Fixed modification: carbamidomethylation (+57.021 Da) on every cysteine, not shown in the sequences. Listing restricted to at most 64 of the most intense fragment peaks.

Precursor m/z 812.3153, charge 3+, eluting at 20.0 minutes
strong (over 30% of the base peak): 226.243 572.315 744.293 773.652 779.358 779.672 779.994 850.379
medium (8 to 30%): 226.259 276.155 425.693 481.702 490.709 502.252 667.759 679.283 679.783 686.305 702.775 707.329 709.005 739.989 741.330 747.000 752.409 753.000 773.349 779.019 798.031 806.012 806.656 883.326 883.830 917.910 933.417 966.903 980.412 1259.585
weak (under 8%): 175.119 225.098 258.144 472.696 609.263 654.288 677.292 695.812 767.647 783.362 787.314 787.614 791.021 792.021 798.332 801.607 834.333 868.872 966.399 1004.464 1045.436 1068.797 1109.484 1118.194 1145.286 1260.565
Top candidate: HSHHHS(ph)SSTPSAAT(ph)PT(ph)PTAGAR (25%); alternatively HSHHHSSST(ph)PSAAT(ph)PT(ph)PTAGAR (25%); alternatively HSHHHSS(ph)STPSAAT(ph)PT(ph)PTAGAR (15%); alternatively HSHHHSSS(ph)TPSAAT(ph)PT(ph)PTAGAR (15%); alternatively something else (20%)
Precursor neutral mass: 2433.924 Da
Matched peaks, assuming the first: 175.119 y1 | 225.098 b2 | 425.693 y8++ | 490.709 b9-H3PO4++ | 572.315 y6 | 679.283 y13++ | 679.783 y13++ isotope | 702.775 b13++ | 744.293 b14-H3PO4++ | 752.409 y8-H3PO4 | 850.379 y8 | 883.326 b16-H3PO4++ | 883.830 b16-H3PO4++ isotope | 933.417 y9-H3PO4 | 980.412 b9-H3PO4 | 1004.464 y10-H3PO4 | 1259.585 y13-H3PO4

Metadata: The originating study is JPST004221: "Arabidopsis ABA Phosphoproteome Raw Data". The origin of the sample is Arabidopsis thaliana. Experimental condition: strain: Col-0; genotype: wild type; material: root; treatment: abscisic acid (ABA); dose: 50 µM; time: 0 min; extract: phosphopeptide enrichment (HAMMOC). Enzyme: trypsin. Acquired on Q Exactive with HCD.